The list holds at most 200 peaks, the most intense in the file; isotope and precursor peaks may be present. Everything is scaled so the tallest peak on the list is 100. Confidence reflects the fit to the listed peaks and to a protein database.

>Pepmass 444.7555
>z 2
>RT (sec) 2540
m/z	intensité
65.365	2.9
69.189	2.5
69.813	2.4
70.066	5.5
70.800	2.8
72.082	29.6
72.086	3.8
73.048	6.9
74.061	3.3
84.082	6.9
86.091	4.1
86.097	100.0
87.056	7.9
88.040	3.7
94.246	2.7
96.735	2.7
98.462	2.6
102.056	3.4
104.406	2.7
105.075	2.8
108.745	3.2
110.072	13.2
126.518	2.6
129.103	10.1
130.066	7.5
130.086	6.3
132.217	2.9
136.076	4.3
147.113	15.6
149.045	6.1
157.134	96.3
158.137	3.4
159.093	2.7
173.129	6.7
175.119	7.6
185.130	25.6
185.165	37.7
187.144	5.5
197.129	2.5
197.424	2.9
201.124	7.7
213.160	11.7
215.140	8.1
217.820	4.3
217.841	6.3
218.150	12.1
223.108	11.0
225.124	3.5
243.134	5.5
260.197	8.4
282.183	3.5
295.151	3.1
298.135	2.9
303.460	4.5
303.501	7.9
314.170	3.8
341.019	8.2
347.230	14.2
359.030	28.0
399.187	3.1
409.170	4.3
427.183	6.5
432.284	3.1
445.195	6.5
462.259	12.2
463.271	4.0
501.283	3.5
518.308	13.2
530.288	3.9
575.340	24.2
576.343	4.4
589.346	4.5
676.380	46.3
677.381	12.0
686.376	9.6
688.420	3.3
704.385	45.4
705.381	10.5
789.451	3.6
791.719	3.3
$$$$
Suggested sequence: ALELDSLK
Confidence in the match: 99%
Next best: -
Monoisotopic mass: 887.4964 Da | Precursor error: +0.1 ppm | Intensity explained: 51% | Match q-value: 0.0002 | Measured neutral mass: 887.496 Da
Peak labels:
y(1): 147.113
y(2): 260.197
y(3): 347.230
y(4): 462.259
y(5): 575.340
y(6): 704.385
b(2): 185.130
b(3): 314.170
y(1)-H2O: 129.103
y(1)-NH3: 130.086
y(6)-H2O: 686.376
a(2): 157.134
SL-CO internal: 173.129
SL internal: 201.124
LE-CO internal: 215.140
LE-H2O internal: 225.124
LE internal: 243.134
ELDS internal: 445.195
imm. K-NH3: 84.082
imm. L/I: 86.097
imm. D: 88.040
imm. E: 102.056
a(2) M+1: 158.137
y(5) M+1: 576.343

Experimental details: Organism(s): Drosophila melanogaster. Proteins were proteolysed with trypsin. Run on Q Exactive HF, fragmented with HCD.